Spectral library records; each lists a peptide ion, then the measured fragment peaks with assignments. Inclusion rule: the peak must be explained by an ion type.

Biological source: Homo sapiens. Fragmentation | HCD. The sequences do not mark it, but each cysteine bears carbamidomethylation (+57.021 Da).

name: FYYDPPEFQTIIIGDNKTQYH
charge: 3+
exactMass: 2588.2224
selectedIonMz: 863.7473
msms:
  - {mz: 110.071, relInt: 4, annotation: "H immonium"}
  - {mz: 120.081, relInt: 32, annotation: "F immonium"}
  - {mz: 136.076, relInt: 49, annotation: "Y immonium"}
  - {mz: 156.077, relInt: 14, annotation: "y1"}
  - {mz: 279.097, relInt: 3, annotation: "int YD"}
  - {mz: 283.144, relInt: 100, annotation: "a2"}
  - {mz: 311.138, relInt: 42, annotation: "b2"}
  - {mz: 319.140, relInt: 8, annotation: "y2"}
  - {mz: 324.154, relInt: 5, annotation: "int PPE"}
  - {mz: 442.159, relInt: 7, annotation: "int YYD"}
  - {mz: 471.223, relInt: 3, annotation: "int PPEF"}
  - {mz: 474.201, relInt: 3, annotation: "b3"}
  - {mz: 548.245, relInt: 10, annotation: "y4"}
  - {mz: 589.228, relInt: 9, annotation: "b4"}
  - {mz: 599.282, relInt: 7, annotation: "int PPEFQ"}
  - {mz: 700.329, relInt: 6, annotation: "int PPEFQT"}
  - {mz: 790.381, relInt: 10, annotation: "y6"}
  - {mz: 905.411, relInt: 3, annotation: "y7"}
  - {mz: 952.480, relInt: 9, annotation: "y16^2"}
  - {mz: 952.979, relInt: 12, annotation: "y16^2 iso1"}
  - {mz: 962.429, relInt: 23, annotation: "y8"}
  - {mz: 992.009, relInt: 8, annotation: "y17-18^2"}
  - {mz: 992.499, relInt: 12, annotation: "y17-17^2"}
  - {mz: 1001.006, relInt: 96, annotation: "y17^2"}
  - {mz: 1058.512, relInt: 5, annotation: "y18^2"}
  - {mz: 1075.512, relInt: 17, annotation: "y9"}
  - {mz: 1140.046, relInt: 4, annotation: "y19^2"}
  - {mz: 1188.595, relInt: 15, annotation: "y10"}
  - {mz: 1301.683, relInt: 3, annotation: "y11"}
  - {mz: 1402.741, relInt: 4, annotation: "y12"}
Confidence: confident, 99%

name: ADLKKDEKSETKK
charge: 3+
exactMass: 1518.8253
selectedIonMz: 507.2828
msms:
  - {mz: 129.102, relInt: 100, annotation: "y1-18"}
  - {mz: 130.087, relInt: 16, annotation: "y1-17"}
  - {mz: 147.113, relInt: 26, annotation: "y1"}
  - {mz: 159.076, relInt: 7, annotation: "a2"}
  - {mz: 187.071, relInt: 11, annotation: "b2"}
  - {mz: 230.150, relInt: 8, annotation: "int TK"}
  - {mz: 242.186, relInt: 5, annotation: "int LK"}
  - {mz: 275.208, relInt: 4, annotation: "y2"}
  - {mz: 360.718, relInt: 5, annotation: "y6^2"}
  - {mz: 376.255, relInt: 8, annotation: "y3"}
  - {mz: 416.232, relInt: 28, annotation: "y7-18^2"}
  - {mz: 425.238, relInt: 29, annotation: "y7^2"}
  - {mz: 445.262, relInt: 31, annotation: "y11^3"}
  - {mz: 455.752, relInt: 2, annotation: "b8-18^2"}
  - {mz: 464.760, relInt: 14, annotation: "b8^2"}
  - {mz: 482.755, relInt: 2, annotation: "y8^2"}
  - {mz: 483.600, relInt: 13, annotation: "y12^3"}
  - {mz: 485.308, relInt: 5, annotation: "int DLKK"}
  - {mz: 501.278, relInt: 37, annotation: "p-18^3"}
  - {mz: 505.299, relInt: 5, annotation: "y4"}
  - {mz: 537.794, relInt: 5, annotation: "y9-18^2"}
  - {mz: 546.798, relInt: 17, annotation: "y9^2"}
  - {mz: 556.347, relInt: 2, annotation: "b5"}
  - {mz: 572.794, relInt: 4, annotation: "b10^2"}
  - {mz: 574.323, relInt: 5, annotation: "y5-18"}
  - {mz: 592.331, relInt: 31, annotation: "y5"}
  - {mz: 601.839, relInt: 2, annotation: "y10-18^2"}
  - {mz: 602.339, relInt: 6, annotation: "y10-17^2"}
  - {mz: 610.847, relInt: 18, annotation: "y10^2"}
  - {mz: 623.320, relInt: 2, annotation: "b11^2"}
  - {mz: 653.362, relInt: 7, annotation: "b6-18"}
  - {mz: 667.392, relInt: 20, annotation: "y11^2"}
  - {mz: 671.372, relInt: 28, annotation: "b6"}
  - {mz: 687.367, relInt: 18, annotation: "b12^2"}
  - {mz: 687.869, relInt: 19, annotation: "b12^2 iso1"}
  - {mz: 715.898, relInt: 2, annotation: "y12-18^2"}
  - {mz: 716.391, relInt: 2, annotation: "y12-17^2"}
  - {mz: 716.888, relInt: 2, annotation: "y12-17^2 iso1"}
  - {mz: 720.431, relInt: 2, annotation: "y6"}
  - {mz: 724.904, relInt: 10, annotation: "y12^2"}
  - {mz: 800.416, relInt: 6, annotation: "b7"}
  - {mz: 946.489, relInt: 5, annotation: "y8-18"}
  - {mz: 964.489, relInt: 4, annotation: "y8"}
  - {mz: 1092.588, relInt: 2, annotation: "y9"}
Confidence: confident, 99%

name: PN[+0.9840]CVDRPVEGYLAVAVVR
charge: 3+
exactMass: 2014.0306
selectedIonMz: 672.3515
msms:
  - {mz: 133.043, relInt: 13, annotation: "C(cam) immonium"}
  - {mz: 136.076, relInt: 75, annotation: "Y immonium"}
  - {mz: 158.092, relInt: 17, annotation: "y1-17"}
  - {mz: 175.119, relInt: 100, annotation: "y1"}
  - {mz: 213.087, relInt: 41, annotation: "b2"}
  - {mz: 242.150, relInt: 20, annotation: "int AVA"}
  - {mz: 257.161, relInt: 31, annotation: "y2-17"}
  - {mz: 373.118, relInt: 14, annotation: "b3"}
  - {mz: 373.256, relInt: 16, annotation: "y3"}
  - {mz: 444.294, relInt: 40, annotation: "y4"}
  - {mz: 543.363, relInt: 36, annotation: "y5"}
  - {mz: 614.398, relInt: 64, annotation: "y6"}
  - {mz: 714.917, relInt: 32, annotation: "y13^2"}
  - {mz: 715.422, relInt: 33, annotation: "y13^2 iso1"}
  - {mz: 727.483, relInt: 37, annotation: "y7"}
  - {mz: 901.984, relInt: 44, annotation: "y16^2"}
  - {mz: 902.484, relInt: 57, annotation: "y16^2 iso1"}
  - {mz: 947.567, relInt: 39, annotation: "y9"}
  - {mz: 959.498, relInt: 41, annotation: "y17^2"}
  - {mz: 959.997, relInt: 61, annotation: "y17^2 iso1"}
  - {mz: 1076.608, relInt: 20, annotation: "y10"}
  - {mz: 1272.731, relInt: 53, annotation: "y12"}
Confidence: confident, 99%